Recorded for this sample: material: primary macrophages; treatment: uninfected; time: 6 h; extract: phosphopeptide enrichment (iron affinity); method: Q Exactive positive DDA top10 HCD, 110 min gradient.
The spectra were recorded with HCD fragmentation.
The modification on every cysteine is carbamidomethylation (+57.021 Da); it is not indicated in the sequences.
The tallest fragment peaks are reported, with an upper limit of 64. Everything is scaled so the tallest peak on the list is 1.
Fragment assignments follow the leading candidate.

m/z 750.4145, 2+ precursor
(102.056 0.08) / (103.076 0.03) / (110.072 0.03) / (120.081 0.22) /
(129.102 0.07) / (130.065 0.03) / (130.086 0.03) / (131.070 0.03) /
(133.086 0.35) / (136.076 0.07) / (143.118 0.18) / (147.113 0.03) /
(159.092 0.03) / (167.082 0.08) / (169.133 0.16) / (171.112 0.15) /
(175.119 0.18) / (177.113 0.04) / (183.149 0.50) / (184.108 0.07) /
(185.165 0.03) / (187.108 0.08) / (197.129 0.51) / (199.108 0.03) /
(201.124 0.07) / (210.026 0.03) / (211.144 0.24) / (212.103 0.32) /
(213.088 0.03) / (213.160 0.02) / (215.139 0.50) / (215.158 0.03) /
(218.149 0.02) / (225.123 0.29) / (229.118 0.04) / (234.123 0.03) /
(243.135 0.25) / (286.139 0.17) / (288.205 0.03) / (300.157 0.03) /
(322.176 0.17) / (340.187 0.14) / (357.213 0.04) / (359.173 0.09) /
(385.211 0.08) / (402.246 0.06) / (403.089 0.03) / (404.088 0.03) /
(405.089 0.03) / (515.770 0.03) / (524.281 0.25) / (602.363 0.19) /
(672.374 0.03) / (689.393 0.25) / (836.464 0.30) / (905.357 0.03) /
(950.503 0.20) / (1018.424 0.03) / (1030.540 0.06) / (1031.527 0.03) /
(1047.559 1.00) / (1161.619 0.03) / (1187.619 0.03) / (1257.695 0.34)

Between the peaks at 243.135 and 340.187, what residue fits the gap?
Here the gap is 97.052, a match for proline (P) with its residue mass of 97.053.

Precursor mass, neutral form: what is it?
1498.814 Da, calculated as (m/z − 1.00728) × 2.

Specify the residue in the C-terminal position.
Arginine, i.e. R.

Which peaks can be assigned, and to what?
175.119 (y1) | 288.205 (y2) | 402.246 (y3) | 602.363 (y5) | 689.393 (y6) | 836.464 (y7) | 950.503 (y8) | 1047.559 (y9) | 524.281 (y9(2+)) | 1257.695 (y11) | 243.135 (b2) | 340.187 (b3) | 672.374 (y6-NH3) | 1030.540 (y9-NH3) | 515.770 (y9-NH3(2+)) | 225.123 (b2-H2O) | 322.176 (b3-H2O) | 102.056 (a1) | 215.139 (a2) | 183.149 (int(LP-CO)) | 184.108 (int(PN-CO)) | 201.124 (int(SL)) | 211.144 (int(LP)) | 212.103 (int(PN)) | 359.173 (int(PNF)) | 120.081 (imm. F)

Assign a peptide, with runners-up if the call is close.
[+42.0106]-SLPLPNFSSLNLR, very strong, 99%

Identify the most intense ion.
m/z 1047.559, ion y9, the last 9 residues (PNFSSLNLR), charge 1+.

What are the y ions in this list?
y1, y2, y3, y5, y6, y7, y8, y9 and y11.

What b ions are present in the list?
b2 and b3.